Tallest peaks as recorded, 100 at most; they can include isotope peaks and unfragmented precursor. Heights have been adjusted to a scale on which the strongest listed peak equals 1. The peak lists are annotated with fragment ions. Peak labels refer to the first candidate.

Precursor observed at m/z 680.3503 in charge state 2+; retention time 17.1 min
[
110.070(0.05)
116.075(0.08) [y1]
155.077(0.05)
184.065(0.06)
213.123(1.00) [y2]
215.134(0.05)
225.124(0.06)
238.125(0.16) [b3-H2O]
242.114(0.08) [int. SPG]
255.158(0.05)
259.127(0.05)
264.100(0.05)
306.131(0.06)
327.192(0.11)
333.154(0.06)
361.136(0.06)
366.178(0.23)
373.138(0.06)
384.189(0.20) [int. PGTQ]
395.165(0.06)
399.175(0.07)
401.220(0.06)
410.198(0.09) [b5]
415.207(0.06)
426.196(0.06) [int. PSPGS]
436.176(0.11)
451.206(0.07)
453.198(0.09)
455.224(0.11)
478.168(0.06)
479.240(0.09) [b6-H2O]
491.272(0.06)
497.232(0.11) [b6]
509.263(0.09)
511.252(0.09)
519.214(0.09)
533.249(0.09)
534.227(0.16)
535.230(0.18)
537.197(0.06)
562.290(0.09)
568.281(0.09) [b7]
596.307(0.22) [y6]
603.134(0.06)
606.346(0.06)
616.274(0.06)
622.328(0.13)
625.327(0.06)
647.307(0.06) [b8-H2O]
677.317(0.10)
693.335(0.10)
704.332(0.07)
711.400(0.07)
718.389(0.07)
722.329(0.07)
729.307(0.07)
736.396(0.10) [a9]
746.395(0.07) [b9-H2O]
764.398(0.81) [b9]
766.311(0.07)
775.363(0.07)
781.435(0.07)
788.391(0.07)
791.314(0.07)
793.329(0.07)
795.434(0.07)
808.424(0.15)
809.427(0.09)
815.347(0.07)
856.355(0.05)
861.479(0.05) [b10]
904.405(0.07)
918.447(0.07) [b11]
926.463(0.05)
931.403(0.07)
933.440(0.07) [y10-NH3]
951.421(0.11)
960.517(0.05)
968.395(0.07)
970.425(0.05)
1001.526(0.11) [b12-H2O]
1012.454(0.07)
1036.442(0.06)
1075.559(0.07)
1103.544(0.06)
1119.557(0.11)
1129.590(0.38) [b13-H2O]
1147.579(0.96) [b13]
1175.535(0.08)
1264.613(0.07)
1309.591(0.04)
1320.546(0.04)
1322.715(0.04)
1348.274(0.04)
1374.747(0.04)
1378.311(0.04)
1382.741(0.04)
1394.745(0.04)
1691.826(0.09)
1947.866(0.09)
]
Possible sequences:
1. APSPGSAPVPGTQPP (0.99)
Molecular formula: C60H94N16O20
Monoisotopic mass: 1358.6830 Da
Precursor mass error: +2.2 ppm
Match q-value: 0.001
Protein match: H/ACA ribonucleoprotein complex non-core subunit NAF1 (NAF1, Q96HR8)
Protein positions: 29-43
Neutral mass: 1358.686 Da

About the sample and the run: The specimen is from Homo sapiens. The sample: run type: fraction series; strain: IHW09043; material: HLA-homozygous B lymphoblastoid cells; medium: RPMI with 15% fetal bovine serum and sodium pyruvate; extract: HLA-DQ-bound peptides (SPVL3 antibody affinity eluate); fraction: RP-HPLC fraction 17. Digestion: none; peptides measured without protease treatment. Data acquired on TripleTOF 5600.